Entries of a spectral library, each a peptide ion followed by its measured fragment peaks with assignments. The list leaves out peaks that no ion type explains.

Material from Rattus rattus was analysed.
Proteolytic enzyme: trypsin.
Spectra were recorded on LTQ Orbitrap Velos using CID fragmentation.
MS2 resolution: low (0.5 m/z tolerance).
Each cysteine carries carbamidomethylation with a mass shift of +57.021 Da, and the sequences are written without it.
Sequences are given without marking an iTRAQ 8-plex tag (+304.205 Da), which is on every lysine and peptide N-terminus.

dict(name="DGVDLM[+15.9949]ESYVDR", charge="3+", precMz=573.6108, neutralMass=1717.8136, ms2=[
    (175.3, 259, "y1"),
    (290.3, 357, "y2"),
    (389.3, 1000, "y3"),
    (390.2, 206, "y3 13C"),
    (420.4, 233, "b1"),
    (476.3, 135, "b6++"),
    (477.4, 308, "b2"),
    (548.4, 190, "a3"),
    (552.3, 176, "y4"),
    (576.4, 272, "b3"),
    (621.4, 103, "y5-H2O"),
    (639.4, 628, "y5"),
    (640.3, 85, "y5 13C"),
    (691.4, 312, "b4"),
    (750.5, 197, "y6-H2O"),
    (751.3, 79, "y6-H2O 13C"),
    (768.5, 334, "y6"),
    (804.6, 295, "b5"),
    (897.5, 179, "y7-H2O")
])
Assignment confidence: confident, 99%

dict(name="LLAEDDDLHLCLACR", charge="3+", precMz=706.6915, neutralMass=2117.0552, ms2=[
    (406.3, 100, "y3"),
    (418.3, 163, "b1"),
    (465.4, 252, "y7++"),
    (519.2, 143, "y4"),
    (521.9, 290, "y8++"),
    (531.4, 146, "b2"),
    (579.5, 105, "y9++"),
    (602.5, 69, "b3"),
    (637.0, 146, "y10++"),
    (662.3, 58, "y5-NH3"),
    (664.0, 296, "b9++"),
    (679.4, 837, "y5"),
    (680.4, 215, "y5 13C"),
    (720.6, 69, "b10++"),
    (731.5, 66, "b4"),
    (792.4, 1000, "y6"),
    (793.4, 353, "y6 13C"),
    (800.3, 47, "b11++"),
    (846.5, 170, "b5"),
    (847.6, 61, "b5 13C"),
    (851.2, 173, "y14++"),
    (857.3, 47, "b12++"),
    (929.5, 251, "y7"),
    (930.5, 111, "y7 13C"),
    (961.5, 108, "b6"),
    (1076.6, 501, "b7"),
    (1077.6, 220, "b7 13C"),
    (1189.6, 366, "b8"),
    (1190.6, 181, "b8 13C")
])
Assignment confidence: confident, 99%